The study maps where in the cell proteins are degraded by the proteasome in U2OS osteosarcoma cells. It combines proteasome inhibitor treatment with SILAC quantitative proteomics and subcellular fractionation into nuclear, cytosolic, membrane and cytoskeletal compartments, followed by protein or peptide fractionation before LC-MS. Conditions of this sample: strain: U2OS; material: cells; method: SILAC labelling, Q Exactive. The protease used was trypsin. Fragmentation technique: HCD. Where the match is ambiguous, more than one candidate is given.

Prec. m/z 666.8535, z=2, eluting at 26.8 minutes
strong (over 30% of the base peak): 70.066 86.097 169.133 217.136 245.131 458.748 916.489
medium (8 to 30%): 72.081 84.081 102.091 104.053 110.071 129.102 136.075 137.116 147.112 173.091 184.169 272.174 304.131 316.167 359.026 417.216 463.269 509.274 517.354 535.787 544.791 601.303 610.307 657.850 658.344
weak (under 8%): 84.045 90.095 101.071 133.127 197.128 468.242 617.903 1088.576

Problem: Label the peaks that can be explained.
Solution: y1 = 147.112; y4 = 463.269; y8 = 916.489; y8^2 = 458.748; y9^2 = 509.274; y10 = 1088.576; y10^2 = 544.791; y11^2 = 610.307; b2 = 245.131; b3 = 316.167; b4 = 417.216; y1-18 = 129.102; y10-18^2 = 535.787; y11-18^2 = 601.303; a2 = 217.136; prec-18^2 = 657.850; prec-17^2 = 658.344; int(AT) = 173.091; int(MAT) = 304.131; imm. P = 70.066; imm. V = 72.081; imm. E-18 = 84.045; imm. K-17 = 84.081; imm. L/I = 86.097; imm. Q = 101.071; imm. M = 104.053

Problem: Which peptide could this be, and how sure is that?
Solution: IMATPEQVGKMK (99%)

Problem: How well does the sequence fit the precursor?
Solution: Calculated m/z 666.8543 implies an error of -1.3 ppm.